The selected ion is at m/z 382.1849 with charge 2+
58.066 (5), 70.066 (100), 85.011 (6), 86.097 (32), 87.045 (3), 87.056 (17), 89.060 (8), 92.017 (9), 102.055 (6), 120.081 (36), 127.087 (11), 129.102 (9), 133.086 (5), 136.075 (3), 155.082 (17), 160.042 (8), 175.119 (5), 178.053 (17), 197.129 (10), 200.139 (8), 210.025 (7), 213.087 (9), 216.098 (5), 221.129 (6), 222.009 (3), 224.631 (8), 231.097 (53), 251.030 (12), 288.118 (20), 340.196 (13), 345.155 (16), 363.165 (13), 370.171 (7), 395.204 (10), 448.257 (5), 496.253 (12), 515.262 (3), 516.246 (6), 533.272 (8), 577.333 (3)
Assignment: FTNIGPD
Probability correct: 0.80
Peaks accounted for:
| m/z | ion |
|---|---|
| 70.066 | immonium P |
| 86.097 | immonium L/I |
| 87.056 | immonium N |
| 120.081 | immonium F |
| 127.087 | internal-GP-CO |
| 155.082 | internal-GP |
| 213.087 | y2-H2O |
| 216.098 | internal-TN |
| 221.129 | a2 |
| 231.097 | y2 |
| 288.118 | y3 |
| 345.155 | b3-H2O |
| 363.165 | b3 |
| 515.262 | b5-H2O |
| 516.246 | b5-NH3 |
| 533.272 | b5 |

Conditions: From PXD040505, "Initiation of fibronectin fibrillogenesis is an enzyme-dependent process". The sample derives from Homo sapiens. The digesting enzyme was trypsin. Which fragmentation method? HCD.